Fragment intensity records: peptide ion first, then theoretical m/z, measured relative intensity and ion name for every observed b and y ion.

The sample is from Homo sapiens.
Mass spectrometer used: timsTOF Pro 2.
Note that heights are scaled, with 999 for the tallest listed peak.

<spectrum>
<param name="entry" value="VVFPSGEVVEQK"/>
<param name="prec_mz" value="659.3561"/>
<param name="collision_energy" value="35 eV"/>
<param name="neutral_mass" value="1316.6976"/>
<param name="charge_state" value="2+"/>
<masses>275.1714 346.2125 404.2140 503.2824 602.3508 716.3614 731.3934 788.4149 815.4298 875.4469 914.4982 972.4996 1119.5681</masses>
<heights>681 129 118 294 129 129 329 999 141 694 317 364 435</heights>
<ion>"y2" "b3" "y3" "y4" "y5" "b7" "y6" "y7" "b8" "y8" "b9" "y9" "y10"</ion>
</spectrum>

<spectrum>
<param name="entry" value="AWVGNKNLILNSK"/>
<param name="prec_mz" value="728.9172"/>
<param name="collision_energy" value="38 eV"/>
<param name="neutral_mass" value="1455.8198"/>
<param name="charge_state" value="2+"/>
<masses>234.1448 258.1237 348.1877 357.1921 414.2136 461.2718 528.2565 574.3559 656.3515 687.4399 770.3944 801.4828 883.4785 929.5778 996.5625 1043.6207 1100.6422 1109.6466 1199.7107</masses>
<heights>577 788 380 352 520 872 703 478 492 281 859 295 183 310 703 197 999 774 478</heights>
<ion>"y2" "b2" "y3" "b3" "b4" "y4" "b5" "y5" "b6" "y6" "b7" "y7" "b8" "y8" "b9" "y9" "y10" "b10" "y11"</ion>
</spectrum>

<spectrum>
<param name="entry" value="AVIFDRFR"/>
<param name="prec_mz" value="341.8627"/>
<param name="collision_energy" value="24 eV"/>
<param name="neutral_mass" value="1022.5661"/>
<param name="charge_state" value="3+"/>
<masses>239.6479 322.1874 370.6956 427.2376 476.7718 478.2885 593.3154</masses>
<heights>105 263 105 547 547 999 337</heights>
<ion>"y3++" "y2" "y5++" "y6++" "y7++" "y3" "y4"</ion>
</spectrum>

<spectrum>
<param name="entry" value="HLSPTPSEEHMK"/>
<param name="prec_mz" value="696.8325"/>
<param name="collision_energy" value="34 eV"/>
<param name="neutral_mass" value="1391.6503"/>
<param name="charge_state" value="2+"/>
<masses>251.1503 435.2350 544.2548 849.4101 958.4299 1142.5146 1246.5521 1255.5988</masses>
<heights>999 701 345 642 785 619 285 262</heights>
<ion>"b2" "b4" "y4" "b8" "y8" "y10" "b11" "y11"</ion>
</spectrum>

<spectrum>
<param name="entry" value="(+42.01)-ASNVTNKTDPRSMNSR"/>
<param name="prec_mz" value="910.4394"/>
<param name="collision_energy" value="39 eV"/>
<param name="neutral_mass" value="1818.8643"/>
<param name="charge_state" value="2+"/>
<masses>414.1983 847.4203 962.4473 973.4585 1226.6124 1305.6328</masses>
<heights>328 426 90 999 172 188</heights>
<ion>"b4" "y7" "y8" "b9" "b11" "y11"</ion>
</spectrum>

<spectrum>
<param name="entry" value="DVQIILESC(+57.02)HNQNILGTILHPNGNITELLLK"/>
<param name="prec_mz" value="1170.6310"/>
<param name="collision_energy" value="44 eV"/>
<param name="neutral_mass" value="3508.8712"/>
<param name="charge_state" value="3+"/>
<masses>343.1612 456.2453 569.3293 731.4248 811.4560 917.9595 923.5435 1081.5674 1150.0968 1211.6995 1306.7025 1341.1769 1350.2185 1471.2819 1682.3901</masses>
<heights>147 543 426 793 529 500 999 867 485 338 720 808 382 705 382</heights>
<ion>"b3" "b4" "b5" "y13++" "b7" "b16++" "y17++" "b19++" "b20++" "y11" "y23++" "b24++" "y24++" "y26++" "b30++"</ion>
</spectrum>

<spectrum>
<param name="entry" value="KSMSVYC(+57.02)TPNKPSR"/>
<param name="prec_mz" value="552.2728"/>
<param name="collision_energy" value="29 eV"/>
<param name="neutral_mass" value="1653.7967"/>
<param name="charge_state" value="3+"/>
<masses>349.7008 359.2037 479.2121 533.2752 561.7717 601.3416 611.3058 654.8219 696.3385 698.3944 720.3421 763.8582 799.4421 957.4169 959.4727 1054.4696 1122.5360 1308.6365</masses>
<heights>677 220 626 999 677 813 643 390 390 880 863 186 169 576 186 423 508 440</heights>
<ion>"y6++" "y3" "b8++" "b5" "y9++" "y5" "y10++" "y11++" "b6" "y6" "y12++" "y13++" "y7" "b8" "y8" "b9" "y9" "y11"</ion>
</spectrum>

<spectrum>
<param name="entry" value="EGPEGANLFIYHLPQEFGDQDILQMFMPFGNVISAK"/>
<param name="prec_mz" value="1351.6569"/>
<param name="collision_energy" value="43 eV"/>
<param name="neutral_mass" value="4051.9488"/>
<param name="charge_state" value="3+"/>
<masses>305.1819 932.5200 1063.5604 1210.6289 1236.0793 1292.6213 1341.6694 1356.6506 1422.1709 1469.7279 1495.7051 1561.2253 1582.8120 1695.8961</masses>
<heights>678 178 232 714 999 178 392 214 410 375 874 749 428 178</heights>
<ion>"y3" "y9" "y10" "y11" "b22++" "b23++" "y12" "b24++" "b25++" "y13" "b26++" "b27++" "y14" "y15"</ion>
</spectrum>